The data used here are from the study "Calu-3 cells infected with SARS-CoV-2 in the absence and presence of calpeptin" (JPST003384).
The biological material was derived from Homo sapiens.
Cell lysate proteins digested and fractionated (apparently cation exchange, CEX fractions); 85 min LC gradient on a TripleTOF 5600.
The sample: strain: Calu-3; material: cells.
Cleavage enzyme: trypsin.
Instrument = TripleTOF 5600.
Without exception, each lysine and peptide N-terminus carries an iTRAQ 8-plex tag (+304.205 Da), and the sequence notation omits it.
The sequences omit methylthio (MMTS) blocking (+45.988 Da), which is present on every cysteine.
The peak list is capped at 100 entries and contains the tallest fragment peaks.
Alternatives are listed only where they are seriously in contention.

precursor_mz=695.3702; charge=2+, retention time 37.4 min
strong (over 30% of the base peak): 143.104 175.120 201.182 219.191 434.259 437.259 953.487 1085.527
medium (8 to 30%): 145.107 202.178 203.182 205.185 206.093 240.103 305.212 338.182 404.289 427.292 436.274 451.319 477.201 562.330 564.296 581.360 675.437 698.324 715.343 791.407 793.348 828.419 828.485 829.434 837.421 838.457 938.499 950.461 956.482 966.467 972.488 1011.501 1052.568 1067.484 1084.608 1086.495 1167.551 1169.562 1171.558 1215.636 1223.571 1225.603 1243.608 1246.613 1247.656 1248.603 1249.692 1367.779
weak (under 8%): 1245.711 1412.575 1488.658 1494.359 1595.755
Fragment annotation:
175.12  y1 +R
338.18  y2 +Y
437.26  y3 +V
715.34  y5 +YD
828.42  y6 +I
956.48  y7 +Q
434.26  b1 +E
838.46  b4 +QIY
953.49  b5 +D
1052.57  b6 +V
1215.64  b7 +Y
698.32  y5-17
305.21  whole tag
Peptide: EQIYDVYR (confidence 0.99)
Modified residues: only the fixed ones; Calculated monoisotopic mass: 1388.7243 Da; Mass error: +1.1 ppm; Explained intensity: 36%; Bond coverage: 7 of 7; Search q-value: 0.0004; Protein's organism: Homo sapiens; Observed mass: 1388.726 Da; Order taken from the database: none